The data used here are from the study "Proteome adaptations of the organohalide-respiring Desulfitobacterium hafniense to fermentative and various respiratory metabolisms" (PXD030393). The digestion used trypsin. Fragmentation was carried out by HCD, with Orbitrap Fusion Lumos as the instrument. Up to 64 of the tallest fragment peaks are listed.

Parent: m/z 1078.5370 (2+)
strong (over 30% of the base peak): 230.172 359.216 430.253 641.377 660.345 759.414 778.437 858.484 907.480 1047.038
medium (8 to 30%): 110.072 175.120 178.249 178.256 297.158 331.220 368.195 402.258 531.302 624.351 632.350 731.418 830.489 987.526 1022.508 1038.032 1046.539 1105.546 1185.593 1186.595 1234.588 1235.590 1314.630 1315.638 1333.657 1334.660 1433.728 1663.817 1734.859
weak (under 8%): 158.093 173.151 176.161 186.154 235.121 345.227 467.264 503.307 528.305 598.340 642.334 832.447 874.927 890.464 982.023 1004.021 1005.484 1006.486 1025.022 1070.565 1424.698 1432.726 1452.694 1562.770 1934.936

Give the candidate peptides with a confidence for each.
1. (tmt)-EATEVVEM(ox)DEHPAQAVR: 99%

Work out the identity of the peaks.
immonium H	110.072
y1-NH3	158.093
y1	175.120
tag ion	230.172
internal HP	235.121
internal PAQ	297.158
a1	331.220
y3	345.227
b1	359.216
internal PAQA	368.195
a2	402.258
b2	430.253
internal PAQAV	467.264
a3	503.307
b3	531.302
y6-NH3	624.351
a4	632.350
y6	641.377
b4-H2O	642.334
b4	660.345
a5	731.418
b5	759.414
y7	778.437
a6	830.489
b6	858.484
y8	907.480
b7	987.526
y9-NH3	1005.484
y9	1022.508
precursor-CH4SO^2+	1046.539
b8-CH4SO	1070.565
y10-CH4SO	1105.546
b9-CH4SO	1185.593
b9-CH4SO isotope	1186.595
y11-CH4SO	1234.588
y11-CH4SO isotope	1235.590
b10-CH4SO	1314.630
b10-CH4SO isotope	1315.638
y12-CH4SO	1333.657
y13-CH4SO	1432.726

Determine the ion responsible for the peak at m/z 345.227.
The ion y3 gives the peak at m/z 345.227; it corresponds to the last 3 residues (AVR), charge 1+.